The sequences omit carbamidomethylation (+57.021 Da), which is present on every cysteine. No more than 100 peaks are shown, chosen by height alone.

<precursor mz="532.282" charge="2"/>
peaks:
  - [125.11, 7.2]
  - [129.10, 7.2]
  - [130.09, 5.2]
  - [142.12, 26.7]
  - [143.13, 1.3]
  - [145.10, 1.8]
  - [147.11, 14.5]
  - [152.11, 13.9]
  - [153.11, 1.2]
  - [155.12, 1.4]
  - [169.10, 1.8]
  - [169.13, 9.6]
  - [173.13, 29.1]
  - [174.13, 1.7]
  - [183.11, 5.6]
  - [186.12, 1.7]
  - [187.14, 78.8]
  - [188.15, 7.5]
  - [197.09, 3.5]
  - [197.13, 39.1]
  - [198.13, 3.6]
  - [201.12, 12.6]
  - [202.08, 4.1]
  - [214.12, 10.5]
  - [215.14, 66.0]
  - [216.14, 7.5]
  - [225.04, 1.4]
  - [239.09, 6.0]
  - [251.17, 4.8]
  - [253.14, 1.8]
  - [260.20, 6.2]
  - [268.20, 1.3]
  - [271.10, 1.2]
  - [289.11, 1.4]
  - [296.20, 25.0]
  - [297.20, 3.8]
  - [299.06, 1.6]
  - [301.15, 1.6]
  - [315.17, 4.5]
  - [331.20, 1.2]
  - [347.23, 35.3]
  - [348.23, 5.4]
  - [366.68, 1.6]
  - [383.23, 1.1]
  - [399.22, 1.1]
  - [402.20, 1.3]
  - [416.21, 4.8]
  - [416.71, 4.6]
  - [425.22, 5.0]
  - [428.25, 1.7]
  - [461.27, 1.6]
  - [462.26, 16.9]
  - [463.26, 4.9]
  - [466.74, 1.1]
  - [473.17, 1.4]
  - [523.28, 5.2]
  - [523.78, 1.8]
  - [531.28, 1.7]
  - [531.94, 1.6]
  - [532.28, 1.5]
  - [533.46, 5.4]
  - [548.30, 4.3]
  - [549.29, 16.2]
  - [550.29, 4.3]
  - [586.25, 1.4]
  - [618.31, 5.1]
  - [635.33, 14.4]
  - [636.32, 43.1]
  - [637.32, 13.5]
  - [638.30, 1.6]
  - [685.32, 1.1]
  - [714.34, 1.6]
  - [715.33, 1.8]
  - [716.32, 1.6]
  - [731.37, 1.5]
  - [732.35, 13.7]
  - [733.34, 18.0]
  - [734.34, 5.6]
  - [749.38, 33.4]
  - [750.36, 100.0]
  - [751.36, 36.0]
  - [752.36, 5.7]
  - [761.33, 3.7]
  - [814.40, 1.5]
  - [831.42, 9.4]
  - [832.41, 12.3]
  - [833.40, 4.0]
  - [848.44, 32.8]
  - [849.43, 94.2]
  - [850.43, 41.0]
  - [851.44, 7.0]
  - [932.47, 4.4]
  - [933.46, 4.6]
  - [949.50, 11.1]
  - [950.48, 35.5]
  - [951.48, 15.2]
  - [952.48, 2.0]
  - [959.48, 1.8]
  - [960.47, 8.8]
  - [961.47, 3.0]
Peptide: LTVNSSN[Deamidated]SIK
Match probability: 99%
Monoisotopic mass: 1062.5557 Da; Matched intensity: 79%; Bond coverage: 9 of 9; Precursor neutral mass: 1062.549 Da
Fragment annotation:
129.10,y1-H2O
130.09,y1-NH3
147.11,y1
173.13,internal TV-CO
174.13,internal TV-CO iso1
183.11,internal TV-H2O
186.12,internal VN-CO
187.14,a2
188.15,a2 iso1
197.13,b2-H2O
198.13,b2-H2O iso1
201.12,internal TV
202.08,internal NS
214.12,internal VN
215.14,b2
216.14,b2 iso1
260.20,y2
271.10,internal NSS-H2O
289.11,internal NSS
296.20,b3-H2O
297.20,b3-H2O iso1
301.15,internal VNS
315.17,internal TVN
347.23,y3
348.23,y3 iso1
366.68,y7-H2O²⁺
402.20,internal TVNS
416.21,y8-H2O²⁺
416.71,y8-H2O²⁺ iso1
425.22,y8²⁺
428.25,b4
462.26,y4
463.26,y4 iso1
466.74,y9-H2O²⁺
523.28,precursor-H2O²⁺
549.29,y5
550.29,y5 iso1
618.31,y6-H2O
636.32,y6
637.32,y6 iso1
732.35,y7-H2O
733.34,y7-NH3
734.34,y7-NH3 iso1
750.36,y7
751.36,y7 iso1
752.36,y7 iso2
831.42,y8-H2O
832.41,y8-NH3
849.43,y8
850.43,y8 iso1
851.44,y8 iso2
932.47,y9-H2O
950.48,y9
951.48,y9 iso1
952.48,y9 iso2

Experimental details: The analysed material came from Homo sapiens. Cleaved with trypsin. The experiment used HCD for fragmentation.